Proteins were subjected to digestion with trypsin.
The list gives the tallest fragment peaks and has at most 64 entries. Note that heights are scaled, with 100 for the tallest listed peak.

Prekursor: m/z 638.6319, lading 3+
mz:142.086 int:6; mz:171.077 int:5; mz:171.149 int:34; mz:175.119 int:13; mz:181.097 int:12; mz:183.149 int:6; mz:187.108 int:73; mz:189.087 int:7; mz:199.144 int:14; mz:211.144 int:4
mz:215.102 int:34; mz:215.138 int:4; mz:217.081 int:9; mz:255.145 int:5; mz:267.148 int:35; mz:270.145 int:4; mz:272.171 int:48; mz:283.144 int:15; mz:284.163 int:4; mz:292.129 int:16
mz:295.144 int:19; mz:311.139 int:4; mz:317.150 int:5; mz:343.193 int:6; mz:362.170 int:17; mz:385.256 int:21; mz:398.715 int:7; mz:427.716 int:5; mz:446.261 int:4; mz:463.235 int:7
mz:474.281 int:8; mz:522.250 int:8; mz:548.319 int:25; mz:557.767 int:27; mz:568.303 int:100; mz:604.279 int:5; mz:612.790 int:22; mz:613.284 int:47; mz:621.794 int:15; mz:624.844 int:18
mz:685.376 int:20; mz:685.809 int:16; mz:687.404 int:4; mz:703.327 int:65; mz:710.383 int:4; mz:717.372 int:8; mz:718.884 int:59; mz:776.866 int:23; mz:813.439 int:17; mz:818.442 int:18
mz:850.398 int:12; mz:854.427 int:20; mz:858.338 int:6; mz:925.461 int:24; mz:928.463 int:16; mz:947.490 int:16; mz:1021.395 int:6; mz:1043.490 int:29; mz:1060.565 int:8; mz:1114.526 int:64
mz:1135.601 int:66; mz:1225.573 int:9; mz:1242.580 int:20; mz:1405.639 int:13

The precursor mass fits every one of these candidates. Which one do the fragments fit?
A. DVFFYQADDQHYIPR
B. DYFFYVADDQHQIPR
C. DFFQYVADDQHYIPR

DVFFYQADDQHYIPR, choice A.

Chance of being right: 0.99
Fragment assignments: 187.11 a2+ | 703.33 y11++ | 1114.53 y9+ | 272.17 y2+ | 613.28 y10-NH3++ | 267.15 int(FF-CO) | 215.10 b2+ | 1043.49 y8+ | 557.77 y9++ | 548.32 y4+ | 776.87 y12++ | 612.79 y10-H2O++ | 385.26 y3+ | 685.38 y5+ | 1242.58 y10+ | 295.14 int(FF) | 813.44 y6+ | 362.17 b3+ | 928.46 y7+ | 292.13 int(YQ) | 621.79 y10++ | 283.14 int(FY-CO) | 175.12 y1+ | 1405.64 y11+ | 850.40 y13++ | 1225.57 y10-NH3+ | 522.25 y8++ | 183.15 int(IP-CO) | 343.19 y5++ | 255.15 y2-NH3+ | 211.14 int(IP) | 311.14 int(FY)
Another precursor seems to contribute: TDLEMQIEGLK (2+, m/z 638.83): 217.08 b2+ | 446.26 y4+ | 687.40 y6+ | 818.44 y7+ | 947.49 y8+ | 1060.57 y9+